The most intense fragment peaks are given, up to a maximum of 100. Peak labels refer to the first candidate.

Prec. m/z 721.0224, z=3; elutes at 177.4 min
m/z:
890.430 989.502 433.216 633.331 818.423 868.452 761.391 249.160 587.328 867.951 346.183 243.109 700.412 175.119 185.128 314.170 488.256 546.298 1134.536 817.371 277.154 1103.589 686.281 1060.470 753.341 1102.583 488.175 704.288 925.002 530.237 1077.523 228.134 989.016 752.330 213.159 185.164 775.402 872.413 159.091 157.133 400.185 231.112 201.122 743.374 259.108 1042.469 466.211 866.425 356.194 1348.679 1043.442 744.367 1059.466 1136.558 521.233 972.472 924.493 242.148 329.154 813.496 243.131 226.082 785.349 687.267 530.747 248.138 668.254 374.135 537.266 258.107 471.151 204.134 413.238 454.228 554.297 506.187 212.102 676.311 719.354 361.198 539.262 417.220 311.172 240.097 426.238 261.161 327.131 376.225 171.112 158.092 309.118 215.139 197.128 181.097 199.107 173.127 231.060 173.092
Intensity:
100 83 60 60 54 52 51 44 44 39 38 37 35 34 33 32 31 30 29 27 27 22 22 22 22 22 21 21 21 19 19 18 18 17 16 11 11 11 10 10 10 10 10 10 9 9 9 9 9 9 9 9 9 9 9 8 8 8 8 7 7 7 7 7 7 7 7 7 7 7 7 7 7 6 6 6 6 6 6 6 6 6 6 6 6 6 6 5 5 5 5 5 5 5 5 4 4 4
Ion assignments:
y1 175.119
y3 346.183
y4 433.216
y5 546.298
y6 633.331
y7 761.391
y8 890.430
y9 989.502
y10 1102.583
b4 506.187
b6 704.288
b7 817.371
b9 1059.466
y1-NH3 158.092
y3-NH3 329.154
y7-H2O 743.374
y7-NH3 744.367
y8-H2O 872.413
y9-NH3 972.472
b2-NH3 259.108
b3-NH3 374.135
b4-H2O 488.175
b6-H2O 686.281
b6-NH3 687.267
a2 248.138
LNQ internal 356.194
PTLNQ internal 554.297
y10 M+1 1103.589
Possible peptides:
* QFDDPTLNQLVEQSLSGNR [99%]
Molecular formula: C91H145N27O34
Precursor mass error: +0.3 ppm
Intensity explained: 42%
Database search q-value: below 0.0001
Species: Pseudomonas aeruginosa
Measured neutral mass: 2160.045 Da

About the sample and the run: In terms of species, the sample is from Pseudomonas aeruginosa PAO1. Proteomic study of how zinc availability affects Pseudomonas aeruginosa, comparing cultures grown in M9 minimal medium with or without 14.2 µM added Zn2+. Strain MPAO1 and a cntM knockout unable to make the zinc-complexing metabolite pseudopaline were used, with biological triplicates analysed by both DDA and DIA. The sample: material: cells; medium: M9 minimal medium; time: 16 h (mid-log phase). The protease used was trypsin. What were the spectra measured on? Q Exactive.